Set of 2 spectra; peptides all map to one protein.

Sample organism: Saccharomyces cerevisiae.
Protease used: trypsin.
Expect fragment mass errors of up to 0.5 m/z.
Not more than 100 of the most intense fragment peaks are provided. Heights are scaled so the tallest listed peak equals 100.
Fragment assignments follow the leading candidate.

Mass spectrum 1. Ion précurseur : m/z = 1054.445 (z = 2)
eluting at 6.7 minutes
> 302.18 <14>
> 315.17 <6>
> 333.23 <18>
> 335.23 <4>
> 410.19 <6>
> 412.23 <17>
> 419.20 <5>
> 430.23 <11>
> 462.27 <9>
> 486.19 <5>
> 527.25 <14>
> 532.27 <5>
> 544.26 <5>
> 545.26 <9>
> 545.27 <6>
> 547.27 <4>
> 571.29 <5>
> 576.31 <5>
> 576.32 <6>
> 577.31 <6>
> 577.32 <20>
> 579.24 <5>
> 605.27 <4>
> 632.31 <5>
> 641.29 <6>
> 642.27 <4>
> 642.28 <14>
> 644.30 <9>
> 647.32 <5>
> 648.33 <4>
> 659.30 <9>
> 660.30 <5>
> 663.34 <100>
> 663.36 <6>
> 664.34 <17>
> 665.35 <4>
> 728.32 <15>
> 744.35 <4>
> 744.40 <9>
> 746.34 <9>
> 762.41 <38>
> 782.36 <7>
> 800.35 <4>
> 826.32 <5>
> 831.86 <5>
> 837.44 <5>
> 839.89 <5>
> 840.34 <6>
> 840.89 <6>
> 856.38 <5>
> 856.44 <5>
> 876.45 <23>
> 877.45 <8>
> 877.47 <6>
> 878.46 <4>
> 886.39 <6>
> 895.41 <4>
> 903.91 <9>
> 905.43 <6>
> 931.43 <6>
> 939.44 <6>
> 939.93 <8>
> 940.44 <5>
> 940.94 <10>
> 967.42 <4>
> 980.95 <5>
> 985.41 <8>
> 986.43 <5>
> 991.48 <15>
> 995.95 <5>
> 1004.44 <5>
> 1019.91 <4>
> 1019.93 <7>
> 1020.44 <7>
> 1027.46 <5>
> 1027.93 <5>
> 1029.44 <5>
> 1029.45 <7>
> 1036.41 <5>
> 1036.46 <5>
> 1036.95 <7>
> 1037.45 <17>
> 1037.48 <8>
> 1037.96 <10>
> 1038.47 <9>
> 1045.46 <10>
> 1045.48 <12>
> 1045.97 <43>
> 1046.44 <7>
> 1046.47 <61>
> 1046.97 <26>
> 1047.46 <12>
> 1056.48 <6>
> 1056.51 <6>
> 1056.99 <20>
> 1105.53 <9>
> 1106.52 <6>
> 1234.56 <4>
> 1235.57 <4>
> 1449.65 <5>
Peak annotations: 333.23 y3, 462.27 y4, 576.32 y5, 663.34 y6, 762.41 y7, 876.45 y8, 991.48 y9, 1105.53 y10, 1234.56 y11, 1449.65 y13, 782.36 y14^2, 839.89 y15^2, 903.91 y16^2, 939.44 y17^2, 302.18 b3, 430.23 b4, 545.26 b5, 659.30 b6, 746.34 b7, 315.17 y3-H2O, 744.40 y7-H2O, 412.23 b4-H2O, 527.25 b5-H2O, 641.29 b6-H2O, 642.28 b6-NH3, 728.32 b7-H2O, 856.38 b8-H2O, 985.41 b9-H2O, 1045.48 precursor-H2O^2, 877.45 y8 iso1, 1106.52 y10 iso1
Top hit: ETAQDNSQENDNVSNEGTR, probability 99%

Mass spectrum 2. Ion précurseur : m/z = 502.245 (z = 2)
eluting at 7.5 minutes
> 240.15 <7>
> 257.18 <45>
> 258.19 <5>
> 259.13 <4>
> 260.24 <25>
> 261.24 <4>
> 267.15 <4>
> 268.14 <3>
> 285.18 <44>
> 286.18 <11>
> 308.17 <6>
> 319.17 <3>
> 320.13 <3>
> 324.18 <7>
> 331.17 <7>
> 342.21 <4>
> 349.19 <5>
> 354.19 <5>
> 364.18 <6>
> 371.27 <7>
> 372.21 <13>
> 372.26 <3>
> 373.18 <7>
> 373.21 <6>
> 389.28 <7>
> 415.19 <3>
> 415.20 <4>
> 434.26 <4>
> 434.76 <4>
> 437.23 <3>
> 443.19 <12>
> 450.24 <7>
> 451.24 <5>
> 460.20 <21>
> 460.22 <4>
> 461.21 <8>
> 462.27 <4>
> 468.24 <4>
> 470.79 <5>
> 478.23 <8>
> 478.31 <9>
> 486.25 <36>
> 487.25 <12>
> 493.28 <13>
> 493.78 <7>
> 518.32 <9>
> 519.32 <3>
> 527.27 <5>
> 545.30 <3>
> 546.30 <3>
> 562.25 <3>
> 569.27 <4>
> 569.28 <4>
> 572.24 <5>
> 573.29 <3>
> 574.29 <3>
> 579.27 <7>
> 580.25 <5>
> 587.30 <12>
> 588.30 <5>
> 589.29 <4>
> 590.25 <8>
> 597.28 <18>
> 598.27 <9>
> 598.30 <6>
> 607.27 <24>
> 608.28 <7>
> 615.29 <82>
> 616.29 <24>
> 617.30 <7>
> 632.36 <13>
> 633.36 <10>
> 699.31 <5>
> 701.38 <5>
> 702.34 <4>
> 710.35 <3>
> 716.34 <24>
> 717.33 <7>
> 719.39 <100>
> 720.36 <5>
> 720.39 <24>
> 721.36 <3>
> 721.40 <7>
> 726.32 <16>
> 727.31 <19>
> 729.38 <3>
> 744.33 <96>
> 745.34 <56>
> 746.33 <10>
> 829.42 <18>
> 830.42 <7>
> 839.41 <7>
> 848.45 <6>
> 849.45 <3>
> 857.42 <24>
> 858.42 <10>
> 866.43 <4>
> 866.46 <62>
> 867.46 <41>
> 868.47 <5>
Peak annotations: 260.24 y2, 389.28 y3, 518.32 y4, 632.36 y5, 719.39 y6, 866.46 y7, 285.18 b2, 372.21 b3, 486.25 b4, 615.29 b5, 744.33 b6, 857.42 b7, 371.27 y3-H2O, 701.38 y6-H2O, 848.45 y7-H2O, 267.15 b2-H2O, 354.19 b3-H2O, 468.24 b4-H2O, 597.28 b5-H2O, 726.32 b6-H2O, 727.31 b6-NH3, 839.41 b7-H2O, 257.18 a2, 587.30 a5, 716.34 a6, 829.42 a7, 493.28 precursor-H2O^2, 487.25 b4 iso1, 519.32 y4 iso1, 616.29 b5 iso1, 720.36 y6 iso1, 745.34 b6 iso1, 858.42 b7 iso1, 867.46 y7 iso1
Top hit: HFSNEEIK, probability 99%

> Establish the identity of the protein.
Uncharacterized protein YML020W (YML020W, Q03722).

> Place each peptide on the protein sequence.
ETAQDNSQENDNVSNEGTR (65-83), HFSNEEIK (627-634).

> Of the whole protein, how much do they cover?
27 of 664 residues, which is 4%.